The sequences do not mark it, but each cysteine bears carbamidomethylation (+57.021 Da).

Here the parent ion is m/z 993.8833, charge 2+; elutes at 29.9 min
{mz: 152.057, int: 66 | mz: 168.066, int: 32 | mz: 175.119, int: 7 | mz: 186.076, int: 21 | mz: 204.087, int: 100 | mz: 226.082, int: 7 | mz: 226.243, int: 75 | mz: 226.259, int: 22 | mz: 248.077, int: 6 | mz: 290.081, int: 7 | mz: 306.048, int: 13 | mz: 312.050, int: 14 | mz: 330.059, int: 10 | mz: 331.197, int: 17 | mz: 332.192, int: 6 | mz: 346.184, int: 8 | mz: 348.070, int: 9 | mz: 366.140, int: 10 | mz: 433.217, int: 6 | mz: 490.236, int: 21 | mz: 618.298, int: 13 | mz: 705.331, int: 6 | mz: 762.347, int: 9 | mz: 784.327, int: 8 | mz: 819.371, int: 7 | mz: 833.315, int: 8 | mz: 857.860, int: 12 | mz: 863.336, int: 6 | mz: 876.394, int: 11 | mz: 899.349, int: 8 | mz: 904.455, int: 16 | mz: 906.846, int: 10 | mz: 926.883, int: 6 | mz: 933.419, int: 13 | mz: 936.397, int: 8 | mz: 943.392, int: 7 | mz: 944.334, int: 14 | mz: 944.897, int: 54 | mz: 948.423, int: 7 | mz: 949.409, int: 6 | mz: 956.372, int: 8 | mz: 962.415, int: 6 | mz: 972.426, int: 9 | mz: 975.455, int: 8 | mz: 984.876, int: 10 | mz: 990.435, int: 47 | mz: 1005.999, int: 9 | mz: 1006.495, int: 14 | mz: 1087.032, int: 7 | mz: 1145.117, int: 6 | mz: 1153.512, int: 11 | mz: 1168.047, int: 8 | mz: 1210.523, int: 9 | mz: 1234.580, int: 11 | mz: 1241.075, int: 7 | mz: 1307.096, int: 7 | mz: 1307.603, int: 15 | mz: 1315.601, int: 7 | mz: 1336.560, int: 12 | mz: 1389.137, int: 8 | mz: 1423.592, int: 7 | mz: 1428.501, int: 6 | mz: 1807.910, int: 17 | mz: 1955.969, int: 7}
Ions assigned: y1 +R 175.119, y3 +GN 346.184, y4 +S 433.217, y5 +G 490.236, y7 +GA 618.298, y8 +S 705.331, y9 +G 762.347, y10 +G 819.371, y11 +G 876.394, y12 +G 933.419, y13 +G 990.435, y14 +Y 1153.512, y15 +G 1210.523, y20++ 833.315, y21++ +F 906.846, y13-H2O 972.426, y17-H3PO4 1336.560, y18-H3PO4 1423.592, y20-H3PO4++ 784.327, y21-H3PO4++ 857.860, b10-H3PO4 899.349, b11-H3PO4 956.372, prec-H3PO4++ 944.897, prec-H2O++ 984.876
Leading candidate: SSFGSSGS(ph)GYGGGGGSGAGSGNR
Reliability: likely
Competing matches: SSFGSS(ph)GSGYGGGGGSGAGSGNR [unlikely]; SSFGS(ph)SGSGYGGGGGSGAGSGNR [unlikely]

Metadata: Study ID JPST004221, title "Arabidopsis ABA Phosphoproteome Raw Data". Sample origin: Arabidopsis thaliana. Sample details: strain: Col-0; genotype: wild type; material: shoot; treatment: abscisic acid (ABA); dose: 50 µM; time: 90 min; extract: phosphopeptide enrichment (HAMMOC). Enzyme used for proteolysis: trypsin. Spectra from Q Exactive, fragmentation method HCD.